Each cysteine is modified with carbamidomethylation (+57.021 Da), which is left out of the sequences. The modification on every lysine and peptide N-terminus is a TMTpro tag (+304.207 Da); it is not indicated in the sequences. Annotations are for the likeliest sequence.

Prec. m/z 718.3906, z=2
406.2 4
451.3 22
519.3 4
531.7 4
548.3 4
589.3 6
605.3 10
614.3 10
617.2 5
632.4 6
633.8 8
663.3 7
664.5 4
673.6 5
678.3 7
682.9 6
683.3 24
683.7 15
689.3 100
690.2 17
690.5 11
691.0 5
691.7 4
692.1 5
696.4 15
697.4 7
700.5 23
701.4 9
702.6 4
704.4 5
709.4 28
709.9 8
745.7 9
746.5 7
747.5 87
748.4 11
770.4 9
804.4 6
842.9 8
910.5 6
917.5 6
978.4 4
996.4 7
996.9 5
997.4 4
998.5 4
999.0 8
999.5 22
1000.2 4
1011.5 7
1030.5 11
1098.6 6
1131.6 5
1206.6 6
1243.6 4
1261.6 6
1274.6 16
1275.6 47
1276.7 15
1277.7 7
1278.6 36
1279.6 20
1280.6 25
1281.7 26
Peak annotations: y(5) 689.3 | y(6) +D 804.4 | y(7) +L 917.5 | y(8) +L 1030.5 | b(1) +T 406.2 | b(2) +L 519.3 | b(3) +L 632.4 | b(4) +D 747.5 | b(5) +Y 910.5 | b(6) +T 1011.5 | b(7) +S 1098.6 | b(8) +Y 1261.6 | b(3)-18 614.3 | b(8)-18 1243.6 | precursor-18^2 709.4 | y(5) M+1 690.2 | b(4) M+1 748.4
Interpretation: TLLDYTSYR (99%)
Mods: only the fixed ones
Calculated mass: 1434.7679 Da
From protein: Probable sugar-binding periplasmic protein (KY5_2800, A0A291Q8E0)
Protein positions: 137-145
Protein's organism: Streptomyces formicae
Observed mass: 1434.767 Da
Stretches of unproven order: none

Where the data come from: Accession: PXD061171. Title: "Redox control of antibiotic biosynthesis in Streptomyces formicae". The sample is from Streptomyces formicae. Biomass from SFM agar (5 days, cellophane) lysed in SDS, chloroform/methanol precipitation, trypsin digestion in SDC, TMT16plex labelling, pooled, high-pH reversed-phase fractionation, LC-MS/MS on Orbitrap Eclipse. The sample: material: whole-cell biomass; medium: SFM agar; time: 5 days growth. Digestion enzyme: trypsin. The fragmentation method was CID, and the measurements were made on Orbitrap Eclipse. Fragment tolerance: 0.5 m/z.